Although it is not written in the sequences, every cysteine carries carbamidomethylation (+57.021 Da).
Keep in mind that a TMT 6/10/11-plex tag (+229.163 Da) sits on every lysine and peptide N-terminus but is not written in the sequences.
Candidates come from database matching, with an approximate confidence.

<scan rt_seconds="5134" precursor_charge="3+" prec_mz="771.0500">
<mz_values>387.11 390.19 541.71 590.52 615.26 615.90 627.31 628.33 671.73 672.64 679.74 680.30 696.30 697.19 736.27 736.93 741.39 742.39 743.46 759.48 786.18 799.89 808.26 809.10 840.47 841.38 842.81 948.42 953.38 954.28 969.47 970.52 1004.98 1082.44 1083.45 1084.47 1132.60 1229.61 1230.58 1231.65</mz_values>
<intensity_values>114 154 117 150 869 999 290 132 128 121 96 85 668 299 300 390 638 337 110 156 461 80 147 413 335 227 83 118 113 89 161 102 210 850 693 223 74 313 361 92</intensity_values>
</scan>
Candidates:
  MFSTPCEPYEVNPILER | 99%
Mods: only the fixed ones; Calculated monoisotopic mass: 2310.1227 Da; Precursor mass error: +2.4 ppm; Backbone bonds with an ion: 10 of 16; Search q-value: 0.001; Protein: Citrate synthase (gltA, P0ABH7); Location: 202-218; Taxon: Escherichia coli; Cleavage: one end was not made by the enzyme; Order not fixed by the main ion series: M1-T4, P5-C6, P13-I14, E16-R17
Peak identities:
541.71: b(7)²⁺
590.52: b(8)²⁺
615.26: y(10)²⁺
627.31: y(5)
628.33: y(5) iso1
671.73: b(9)²⁺
679.74: y(11)²⁺
696.30: b(4)
697.19: b(4) iso1
736.27: b(10)²⁺
741.39: y(6)
742.39: y(6) iso1
786.18: b(11)²⁺
799.89: y(13)-NH3²⁺ or y(13)-H2O²⁺
808.26: y(13)²⁺
840.47: y(7)
841.38: y(7) iso1
842.81: b(12)²⁺
948.42: b(14)²⁺
953.38: b(6)
969.47: y(8)
970.52: y(8) iso1
1004.98: b(15)²⁺
1082.44: b(7)
1083.45: b(7) iso1
1132.60: y(9)
1229.61: y(10)

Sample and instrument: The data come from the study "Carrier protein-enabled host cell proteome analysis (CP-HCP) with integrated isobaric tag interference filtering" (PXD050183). Sampled organism(s): Escherichia coli. Sample conditions: strain: DH5-alpha; material: cell lysate digest; medium: LB broth. The proteins had been digested by trypsin. Mass spectrometer Orbitrap Fusion, fragmentation CID. Low-resolution MS/MS; allow 0.5 m/z on fragment masses.